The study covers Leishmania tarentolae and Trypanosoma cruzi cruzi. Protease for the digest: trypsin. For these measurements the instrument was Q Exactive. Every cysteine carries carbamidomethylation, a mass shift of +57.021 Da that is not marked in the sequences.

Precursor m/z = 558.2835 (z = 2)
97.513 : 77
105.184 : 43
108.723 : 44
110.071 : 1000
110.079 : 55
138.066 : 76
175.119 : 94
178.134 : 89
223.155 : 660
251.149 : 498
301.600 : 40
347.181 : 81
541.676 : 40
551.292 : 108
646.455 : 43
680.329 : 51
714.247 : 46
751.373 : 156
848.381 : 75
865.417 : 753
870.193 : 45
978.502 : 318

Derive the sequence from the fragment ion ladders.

The neutral mass calculated from the precursor m/z 558.2835 and charge 2+ is 1114.552 Da.

y ions read from the C-terminal end; the starting point is water plus a proton (19.018):
y1 175.119: +156.101 = R
y? 551.292: +376.173 = a stretch of undetermined residues
y? 680.329: +129.037 = E
y? 751.373: +71.044 = A
y? 865.417: +114.044 = N
y? 978.502: +113.085 = L/I
Mass difference, last y ion to MH+: 137.06 = H

That gives HLNAE{376.173}R; these steps do not settle the rest. L is written for L/I.

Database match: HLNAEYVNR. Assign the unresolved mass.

376.173 = YVN (calculated 376.175)
Peptide mass: 1114.552 Da (calculated).

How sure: firm, 99%
Annotation: imm H 110.071, y7 865.417, a2 223.155, b2 251.149, y8 978.502, y6 751.373, y4 551.292, y1 175.119, b3-H2O 347.181, y7-NH3 848.381, y5 680.329